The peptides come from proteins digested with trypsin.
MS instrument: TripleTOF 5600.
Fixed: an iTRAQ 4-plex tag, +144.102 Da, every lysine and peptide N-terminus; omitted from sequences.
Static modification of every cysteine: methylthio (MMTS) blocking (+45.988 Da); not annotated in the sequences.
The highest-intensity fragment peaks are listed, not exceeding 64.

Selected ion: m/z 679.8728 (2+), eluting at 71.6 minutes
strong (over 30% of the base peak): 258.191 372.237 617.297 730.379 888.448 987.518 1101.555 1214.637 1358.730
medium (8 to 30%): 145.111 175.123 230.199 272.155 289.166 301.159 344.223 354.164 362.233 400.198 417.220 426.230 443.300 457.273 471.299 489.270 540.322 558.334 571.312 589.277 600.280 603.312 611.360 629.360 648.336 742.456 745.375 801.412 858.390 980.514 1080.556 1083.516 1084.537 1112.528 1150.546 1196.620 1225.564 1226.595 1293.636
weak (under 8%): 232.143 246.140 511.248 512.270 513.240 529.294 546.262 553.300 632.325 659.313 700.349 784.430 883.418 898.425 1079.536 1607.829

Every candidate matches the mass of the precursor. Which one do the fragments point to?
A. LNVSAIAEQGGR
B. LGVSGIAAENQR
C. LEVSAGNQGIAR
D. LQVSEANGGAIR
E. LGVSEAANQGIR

The answer is A. Looking at matched b and y ions, we get 15 for A, 8 for B, 2 for C, 2 for D and 2 for E.

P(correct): 99%
Interpreted peaks:
y(9)	888.448
y(11)	1101.555
y(10)	987.518
b(2)	372.237
y(6)	617.297
y(7)	730.379
b(1)	258.191
b(3)	471.299
y(8)	801.412
y(4)	417.220
b(5)-H2O	611.360
b(4)-H2O	540.322
y(6)-NH3	600.280
y(4)-NH3	400.198
a(1)	230.199
b(4)	558.334
b(6)	742.456
y(11)-NH3	1084.537
y(3)	289.166
y(5)	546.262
y(2)	232.143